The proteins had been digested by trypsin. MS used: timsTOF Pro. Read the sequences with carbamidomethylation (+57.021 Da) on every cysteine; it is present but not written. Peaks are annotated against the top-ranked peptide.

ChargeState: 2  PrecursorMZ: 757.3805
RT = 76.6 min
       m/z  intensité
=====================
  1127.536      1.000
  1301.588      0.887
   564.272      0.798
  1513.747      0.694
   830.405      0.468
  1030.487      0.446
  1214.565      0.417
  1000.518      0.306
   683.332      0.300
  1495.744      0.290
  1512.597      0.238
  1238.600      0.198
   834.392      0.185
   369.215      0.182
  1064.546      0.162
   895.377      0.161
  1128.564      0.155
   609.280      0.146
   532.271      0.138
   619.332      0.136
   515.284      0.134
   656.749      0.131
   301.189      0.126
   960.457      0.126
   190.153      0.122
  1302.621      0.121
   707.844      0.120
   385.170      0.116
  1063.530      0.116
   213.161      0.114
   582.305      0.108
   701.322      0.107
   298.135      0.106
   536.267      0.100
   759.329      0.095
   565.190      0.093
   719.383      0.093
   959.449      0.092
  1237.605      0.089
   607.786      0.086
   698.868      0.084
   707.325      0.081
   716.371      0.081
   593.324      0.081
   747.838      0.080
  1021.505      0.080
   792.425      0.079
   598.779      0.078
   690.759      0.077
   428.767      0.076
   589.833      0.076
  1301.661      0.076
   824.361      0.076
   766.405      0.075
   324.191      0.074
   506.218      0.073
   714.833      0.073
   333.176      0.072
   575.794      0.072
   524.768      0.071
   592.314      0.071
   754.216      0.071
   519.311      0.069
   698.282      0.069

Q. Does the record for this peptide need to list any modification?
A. Yes, oxidation on M12.

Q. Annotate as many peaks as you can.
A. 536.267 y_4+ | 683.332 y_5+ | 830.405 y_6+ | 959.449 y_7+ | 1030.487 y_8+ | 1127.536 y_9+ | 564.272 y_9++ | 1214.565 y_10+ | 607.786 y_10++ | 1301.588 y_11+ | 707.844 y_12++ | 213.161 b_2+ | 766.405 y_6-CH4SO+ | 1063.530 y_9-CH4SO+ | 532.271 y_9-CH4SO++ | 598.779 y_10-H2O++ | 1237.605 y_11-CH4SO+ | 369.215 b_4-H2O+ | 1513.747 precursor+ | 298.135 internal PAE | 385.170 internal SPAE

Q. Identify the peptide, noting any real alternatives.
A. {"VLSSPAEFFELM[Oxidation]K": "near certain"}

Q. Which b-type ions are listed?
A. b2.

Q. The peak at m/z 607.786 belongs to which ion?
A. Identity of m/z 607.786: y_10++ - the last 10 residues (SPAEFFELMK), charge 2+.

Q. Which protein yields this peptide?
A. CDP-diacylglycerol--glycerol-3-phosphate 3-phosphatidyltransferase, mitochondrial (PGS1, Q2KJ28), residues 99 to 111.

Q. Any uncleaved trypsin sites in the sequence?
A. No missed cleavages.